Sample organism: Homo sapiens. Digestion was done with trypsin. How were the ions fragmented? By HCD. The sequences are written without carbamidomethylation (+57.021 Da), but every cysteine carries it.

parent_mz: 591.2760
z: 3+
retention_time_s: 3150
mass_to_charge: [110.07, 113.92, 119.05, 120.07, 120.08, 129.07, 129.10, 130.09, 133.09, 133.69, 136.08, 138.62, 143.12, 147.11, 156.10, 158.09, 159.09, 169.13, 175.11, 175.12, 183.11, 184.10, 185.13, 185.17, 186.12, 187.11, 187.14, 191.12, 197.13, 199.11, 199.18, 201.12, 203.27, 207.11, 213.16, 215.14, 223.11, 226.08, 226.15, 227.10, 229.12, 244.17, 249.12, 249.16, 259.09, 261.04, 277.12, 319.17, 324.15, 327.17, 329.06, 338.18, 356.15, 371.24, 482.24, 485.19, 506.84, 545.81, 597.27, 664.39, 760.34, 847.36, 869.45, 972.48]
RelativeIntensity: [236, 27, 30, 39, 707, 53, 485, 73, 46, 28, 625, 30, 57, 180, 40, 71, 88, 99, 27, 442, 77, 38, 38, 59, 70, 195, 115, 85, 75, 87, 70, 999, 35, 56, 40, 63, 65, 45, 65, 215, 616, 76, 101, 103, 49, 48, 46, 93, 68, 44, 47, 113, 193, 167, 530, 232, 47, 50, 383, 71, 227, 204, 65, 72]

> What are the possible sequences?
DIVPEEELSYDYSGR
Match confidence: 99%
Runners-up: nothing close

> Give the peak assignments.
175.12: y1
319.17: y3
482.24: y4
597.27: y5
760.34: y6
847.36: y7
229.12: b2
158.09: y1-NH3
201.12: a2
169.13: VP-CO internal
185.17: IV-CO internal
197.13: VP internal
199.11: PE-CO internal
213.16: IV internal
227.10: PE internal
259.09: EE internal
356.15: PEE internal
485.19: PEEE internal
136.08: imm Y

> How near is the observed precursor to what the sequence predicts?
The calculated m/z comes out at 591.2722, for an error of +6.4 ppm.